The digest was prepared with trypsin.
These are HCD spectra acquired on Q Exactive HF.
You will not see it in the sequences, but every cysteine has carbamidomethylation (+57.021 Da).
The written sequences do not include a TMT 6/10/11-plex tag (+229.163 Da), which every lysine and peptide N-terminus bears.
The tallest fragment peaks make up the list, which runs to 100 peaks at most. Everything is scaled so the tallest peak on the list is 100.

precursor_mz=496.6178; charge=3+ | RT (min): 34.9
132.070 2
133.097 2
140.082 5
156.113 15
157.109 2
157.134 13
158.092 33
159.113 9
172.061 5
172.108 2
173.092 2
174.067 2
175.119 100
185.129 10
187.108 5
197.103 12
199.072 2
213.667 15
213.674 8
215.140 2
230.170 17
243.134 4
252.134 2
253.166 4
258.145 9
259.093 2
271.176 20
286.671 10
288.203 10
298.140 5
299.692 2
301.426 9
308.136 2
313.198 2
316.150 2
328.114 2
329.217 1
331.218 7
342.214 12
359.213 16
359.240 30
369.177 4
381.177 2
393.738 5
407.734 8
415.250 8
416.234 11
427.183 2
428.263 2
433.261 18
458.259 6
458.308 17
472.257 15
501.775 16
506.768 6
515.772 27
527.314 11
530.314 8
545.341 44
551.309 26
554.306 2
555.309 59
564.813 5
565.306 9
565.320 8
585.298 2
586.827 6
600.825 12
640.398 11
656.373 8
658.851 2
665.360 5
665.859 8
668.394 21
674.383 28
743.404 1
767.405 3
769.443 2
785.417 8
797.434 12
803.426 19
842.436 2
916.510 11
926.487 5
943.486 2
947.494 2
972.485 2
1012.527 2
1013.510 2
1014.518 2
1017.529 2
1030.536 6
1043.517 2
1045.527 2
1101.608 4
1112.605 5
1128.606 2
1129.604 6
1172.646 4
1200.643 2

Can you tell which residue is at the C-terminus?
Arginine, symbol R.

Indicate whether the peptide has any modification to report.
No modification to report.

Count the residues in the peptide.
Residues: 11.

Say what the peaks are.
175.12 y(1); 288.20 y(2); 359.24 y(3); 458.31 y(4); 545.34 y(5); 674.38 y(6); 803.43 y(7); 916.51 y(8); 565.32 y(10) 2+; 359.21 b(1); 416.23 b(2); 286.67 b(3) 2+; 407.73 b(5) 2+; 472.26 b(6) 2+; 1030.54 b(7); 515.77 b(7) 2+; 1129.60 b(8); 565.31 b(8) 2+; 1200.64 b(9); 600.83 b(9) 2+; 157.11 y(1)-H2O; 158.09 y(1)-NH3; 271.18 y(2)-NH3; 342.21 y(3)-NH3; 656.37 y(6)-H2O; 785.42 y(7)-H2O; 1112.61 y(10)-NH3; 555.31 b(3)-NH3; 668.39 b(4)-NH3; 797.43 b(5)-NH3; 926.49 b(6)-NH3; 1012.53 b(7)-H2O; 1013.51 b(7)-NH3; 506.77 b(7)-H2O 2+; 331.22 a(1); 1101.61 a(8); 1172.65 a(9); 157.13 int. AL-CO; 159.11 int. SV-CO; 185.13 int. AL; 187.11 int. SV; 215.14 int. LE-CO; 243.13 int. LE; 258.15 int. SVA; 259.09 int. EE; 298.14 int. ESV-H2O; 316.15 int. ESV; 230.17 tag ion; 1014.52 b(7)-NH3 M+1

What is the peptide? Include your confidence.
{"EGRLEESVALR": "very high"}

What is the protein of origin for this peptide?
Protein phosphatase 3 catalytic subunit alpha (Ppp3ca, P63328), residues 53 to 63.

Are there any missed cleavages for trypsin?
1, after R3.

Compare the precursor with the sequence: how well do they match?
A theoretical m/z of 496.6175 puts the error at +0.6 ppm.

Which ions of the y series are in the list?
y1, y2, y3, y4, y5, y6, y7, y8 and y10.